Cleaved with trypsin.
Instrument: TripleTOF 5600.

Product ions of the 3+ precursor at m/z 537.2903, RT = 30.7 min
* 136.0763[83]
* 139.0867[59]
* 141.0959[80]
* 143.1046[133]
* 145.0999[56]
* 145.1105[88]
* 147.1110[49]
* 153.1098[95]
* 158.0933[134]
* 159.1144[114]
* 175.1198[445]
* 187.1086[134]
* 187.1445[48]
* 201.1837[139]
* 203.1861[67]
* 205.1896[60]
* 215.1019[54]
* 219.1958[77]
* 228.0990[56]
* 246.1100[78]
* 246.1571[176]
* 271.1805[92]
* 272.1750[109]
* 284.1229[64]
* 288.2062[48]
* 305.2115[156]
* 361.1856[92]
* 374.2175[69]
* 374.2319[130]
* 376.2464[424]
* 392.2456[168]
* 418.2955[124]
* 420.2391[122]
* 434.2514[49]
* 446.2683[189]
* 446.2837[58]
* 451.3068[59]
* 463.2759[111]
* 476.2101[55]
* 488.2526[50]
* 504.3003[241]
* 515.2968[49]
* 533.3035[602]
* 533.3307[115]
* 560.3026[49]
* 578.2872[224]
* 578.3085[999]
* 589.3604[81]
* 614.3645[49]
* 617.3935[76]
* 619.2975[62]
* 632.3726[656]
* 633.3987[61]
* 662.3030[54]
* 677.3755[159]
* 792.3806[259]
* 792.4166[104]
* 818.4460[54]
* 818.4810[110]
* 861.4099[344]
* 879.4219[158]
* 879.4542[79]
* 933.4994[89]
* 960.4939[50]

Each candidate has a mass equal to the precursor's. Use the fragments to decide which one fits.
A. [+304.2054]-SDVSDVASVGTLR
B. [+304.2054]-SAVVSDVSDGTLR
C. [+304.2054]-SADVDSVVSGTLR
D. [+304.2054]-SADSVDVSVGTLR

Selected: C, [+304.2054]-SADVDSVVSGTLR. How many b and y ions does each candidate match? 5 for A, 5 for B, 13 for C and 8 for D.

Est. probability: 99%
Assignments: 578.3085 (b3) | 632.3726 (y6) | 533.3035 (y5) | 175.1198 (y1) | 861.4099 (b6-H2O) | 446.2683 (y4) | 392.2456 (b1) | 677.3755 (b4) | 879.4219 (b6) | 305.2115 (cleaved tag) | 158.0933 (y1-NH3) | 187.1086 (internal-SV) | 159.1144 (internal-SV-CO) | 463.2759 (b2) | 818.4810 (y8) | 792.4166 (b5) | 271.1805 (y2-NH3) | 933.4994 (y9) | 246.1100 (internal-SGT) | 228.0990 (internal-SGT-H2O) | 215.1019 (internal-DV) | 960.4939 (b7-H2O) | 515.2968 (y5-H2O) | 560.3026 (b3-H2O) | 614.3645 (y6-H2O) | 288.2062 (y2)